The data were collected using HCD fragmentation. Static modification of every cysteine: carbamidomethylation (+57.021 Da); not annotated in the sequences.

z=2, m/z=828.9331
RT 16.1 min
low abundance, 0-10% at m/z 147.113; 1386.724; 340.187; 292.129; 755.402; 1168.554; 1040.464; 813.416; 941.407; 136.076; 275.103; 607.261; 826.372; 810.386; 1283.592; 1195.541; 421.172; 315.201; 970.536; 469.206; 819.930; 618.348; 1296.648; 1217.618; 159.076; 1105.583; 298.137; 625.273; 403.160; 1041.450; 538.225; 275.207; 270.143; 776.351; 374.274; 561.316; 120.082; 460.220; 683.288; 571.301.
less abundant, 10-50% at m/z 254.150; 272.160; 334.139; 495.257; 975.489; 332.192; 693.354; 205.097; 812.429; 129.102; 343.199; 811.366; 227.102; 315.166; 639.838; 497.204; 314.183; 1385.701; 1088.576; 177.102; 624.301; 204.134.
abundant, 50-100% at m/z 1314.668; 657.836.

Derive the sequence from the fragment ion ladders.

The neutral mass calculated from the precursor m/z 828.9331 and charge 2+ is 1655.852 Da.

Reading the y ions from the C-terminus, with water plus a proton (19.018) as the start:
y1 147.113: +128.095 = K
y2 275.207: +128.094 = K
y3 374.274: +99.067 = V
y5 618.348: +244.074 = a gap consistent with D + E, or M(+15.99) + P
y6 755.402: +137.054 = H
y7 812.429: +57.027 = G
y8 975.489: +163.060 = Y
y9 1088.576: +113.087 = L/I
y10 1217.618: +129.042 = E
y11 1314.668: +97.050 = P
y12 1385.701: +71.033 = A
MH+ exceeds the last y ion by 271.16, corresponding to residues left unassigned

The b ions, taken from the N-terminus, build up from a proton (1.007):
b2 159.076: +158.069 = a gap consistent with A + S, or G + T
b3 272.160: +113.084 = L/I
b4 343.199: +71.039 = A
b(n) 1168.554: +825.355 = residues left unassigned
b(n) 1283.592: +115.038 = D
Mass difference, last b ion to MH+ minus H2O: 355.26 = residues left unassigned

From b 1168.554, y 618.348 and the neutral mass: 129.04 = E

The steps fix <158.069>LAPELYGHEDVKK, where a mass stands for residues that they leave open. L = Leu or Ile.

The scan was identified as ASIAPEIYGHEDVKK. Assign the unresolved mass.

Gap 158.069 -> AS (158.069)
The peptide's calculated mass is 1655.852 Da.

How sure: 0.99
Annotation: 129.102: y1-H2O+ | 136.076: Imm-Y | 147.113: y1+ | 159.076: b2+ | 227.102: internal PE | 254.150: b3-H2O+ | 272.160: b3+ | 275.207: y2+ | 298.137: internal APE | 315.201: a4+ | 340.187: internal PEI | 343.199: b4+ | 374.274: y3+ | 618.348: y5+ | 657.836: y11++ | 693.354: y12++ | 755.402: y6+ | 812.429: y7+ | 819.930: precursor-H2O++ | 975.489: y8+ | 1088.576: y9+ | 1168.554: b11+ | 1217.618: y10+ | 1283.592: b12+ | 1296.648: y11-H2O+ | 1314.668: y11+ | 1385.701: y12+